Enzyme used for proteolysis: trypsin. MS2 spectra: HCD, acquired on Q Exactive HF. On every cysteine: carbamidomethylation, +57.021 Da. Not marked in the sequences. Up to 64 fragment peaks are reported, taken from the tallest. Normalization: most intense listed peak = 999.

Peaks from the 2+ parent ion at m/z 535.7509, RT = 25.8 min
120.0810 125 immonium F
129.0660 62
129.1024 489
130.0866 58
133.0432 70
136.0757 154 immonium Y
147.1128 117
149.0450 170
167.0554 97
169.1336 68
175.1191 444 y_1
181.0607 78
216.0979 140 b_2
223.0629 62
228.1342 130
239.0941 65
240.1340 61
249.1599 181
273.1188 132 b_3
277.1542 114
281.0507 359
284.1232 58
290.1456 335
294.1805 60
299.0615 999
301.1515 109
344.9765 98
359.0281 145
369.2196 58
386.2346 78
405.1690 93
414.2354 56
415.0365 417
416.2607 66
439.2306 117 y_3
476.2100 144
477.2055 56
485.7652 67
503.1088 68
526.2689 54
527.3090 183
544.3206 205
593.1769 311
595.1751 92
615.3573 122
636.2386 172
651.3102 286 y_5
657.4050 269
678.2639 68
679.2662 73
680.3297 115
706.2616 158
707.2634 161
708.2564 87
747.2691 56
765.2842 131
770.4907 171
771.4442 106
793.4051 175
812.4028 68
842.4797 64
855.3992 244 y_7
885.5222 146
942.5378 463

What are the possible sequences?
{"SQGFPDTYR": "high, 98%"}
Probably mixed in: KGDIIQLQR (2+, m/z 535.82): 301.1515 (b_3); 414.2354 (b_4); 416.2607 (y_3); 544.3206 (y_4); 657.4050 (y_5); 770.4907 (y_6); 942.5378 (y_8)